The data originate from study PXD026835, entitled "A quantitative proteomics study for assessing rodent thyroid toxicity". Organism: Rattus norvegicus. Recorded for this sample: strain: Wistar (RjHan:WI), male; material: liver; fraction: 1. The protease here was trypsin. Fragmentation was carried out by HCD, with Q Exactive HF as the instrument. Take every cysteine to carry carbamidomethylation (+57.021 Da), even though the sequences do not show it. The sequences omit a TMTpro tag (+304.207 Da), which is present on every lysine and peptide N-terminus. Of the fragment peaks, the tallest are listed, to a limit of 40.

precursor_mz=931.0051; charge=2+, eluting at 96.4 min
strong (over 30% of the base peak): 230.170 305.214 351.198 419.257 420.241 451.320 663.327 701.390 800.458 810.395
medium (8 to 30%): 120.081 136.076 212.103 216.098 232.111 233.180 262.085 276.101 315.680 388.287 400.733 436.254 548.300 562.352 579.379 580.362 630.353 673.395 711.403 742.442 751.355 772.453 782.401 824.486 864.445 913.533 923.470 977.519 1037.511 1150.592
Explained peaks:
451.32 → y1+ +K
580.36 → y2+ +E
711.40 → y3+ +M
824.49 → y4+ +L
420.24 → b1+ +D
548.30 → b2+ +Q
663.33 → b3+ +D
810.40 → b4+ +F
562.35 → y2-H2O+
782.40 → a4+
120.08 → imm(F)
305.21 → cleaved tag
Rank 1: DQDFLNLMEK 98%
Modifications: only the fixed ones
Chemical formula: C70[13C]14H135N15[15N]4O25S
Explained intensity: 37%
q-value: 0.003